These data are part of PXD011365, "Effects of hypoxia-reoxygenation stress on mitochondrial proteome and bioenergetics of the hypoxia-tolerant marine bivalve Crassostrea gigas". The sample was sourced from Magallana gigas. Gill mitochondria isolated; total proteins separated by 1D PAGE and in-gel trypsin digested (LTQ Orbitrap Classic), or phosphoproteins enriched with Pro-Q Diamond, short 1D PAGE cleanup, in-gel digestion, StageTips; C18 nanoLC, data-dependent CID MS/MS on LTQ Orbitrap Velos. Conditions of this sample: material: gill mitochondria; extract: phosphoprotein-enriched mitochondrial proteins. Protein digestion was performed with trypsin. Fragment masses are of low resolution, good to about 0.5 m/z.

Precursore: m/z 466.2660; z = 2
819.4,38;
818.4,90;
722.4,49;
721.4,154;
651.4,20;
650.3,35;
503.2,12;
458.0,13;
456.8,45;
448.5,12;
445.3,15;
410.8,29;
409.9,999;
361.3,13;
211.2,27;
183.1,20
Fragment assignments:
* 650.3 = y5
* 721.4 = y6
* 818.4 = y7
* 409.9 = y7++
* 211.2 = b2
* 183.1 = a2
* 722.4 = y6 isotope
* 819.4 = y7 isotope
Likeliest peptide: IPAFENIK
Posterior probability: 0.98
Modifications: none | Formula: C44H70N10O12 | Share of listed intensity explained: 90% | Bonds covered: 3 of 7 | Neutral mass: 930.517 Da | Order not fixed by the main ion series: F4-K8